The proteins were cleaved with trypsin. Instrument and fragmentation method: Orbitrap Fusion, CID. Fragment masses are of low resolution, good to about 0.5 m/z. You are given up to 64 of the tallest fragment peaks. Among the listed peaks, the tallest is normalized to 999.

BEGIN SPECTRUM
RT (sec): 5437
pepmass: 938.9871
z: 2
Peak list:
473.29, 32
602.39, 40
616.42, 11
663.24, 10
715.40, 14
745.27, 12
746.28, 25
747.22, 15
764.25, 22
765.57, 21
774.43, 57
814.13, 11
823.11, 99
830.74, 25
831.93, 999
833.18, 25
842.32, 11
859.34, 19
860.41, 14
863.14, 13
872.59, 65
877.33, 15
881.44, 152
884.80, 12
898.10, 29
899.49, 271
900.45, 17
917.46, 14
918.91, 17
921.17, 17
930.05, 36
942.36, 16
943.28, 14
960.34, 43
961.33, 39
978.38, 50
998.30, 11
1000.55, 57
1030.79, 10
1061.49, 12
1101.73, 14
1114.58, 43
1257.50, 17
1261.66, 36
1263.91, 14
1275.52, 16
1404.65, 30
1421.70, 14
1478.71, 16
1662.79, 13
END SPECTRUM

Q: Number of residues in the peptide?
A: The peptide is 15 residues long.

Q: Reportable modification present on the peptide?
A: Yes, report carbamidomethylation on C6 and a TMT 6/10/11-plex tag on K14.

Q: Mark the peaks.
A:
m/z 473.29: y2 +K[TMT6plex]P
m/z 602.39: y3 +E
m/z 715.40: y4 +I
m/z 899.49: y6 +PS
m/z 1000.55: y7 +T
m/z 1114.58: y8 +N
m/z 1261.66: y9 +F
m/z 831.93: y13++
m/z 877.33: b8
m/z 978.38: b9 +T
m/z 1275.52: b12 +PSI
m/z 774.43: y12-H2O++
m/z 823.11: y13-H2O++
m/z 746.28: b7-NH3
m/z 960.34: b9-H2O
m/z 881.44: y6-H2O or b14++
m/z 930.05: p-H2O++
m/z 747.22: b7-NH3 iso1
m/z 900.45: y6 iso1

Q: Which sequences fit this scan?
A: TLPSGC[Carbamidomethyl]FNTPSIEK[TMT6plex]P
Reliability: 0.99
Alternatives: none found

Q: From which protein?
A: Laminin subunit gamma-1 (LAMC1, P11047), residues 1595 to 1609.

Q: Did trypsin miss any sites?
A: Missed sites: 0.

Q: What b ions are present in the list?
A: b8, b9 and b12.

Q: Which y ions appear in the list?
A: y2, y3, y4, y6, y7, y8, y9 and y13.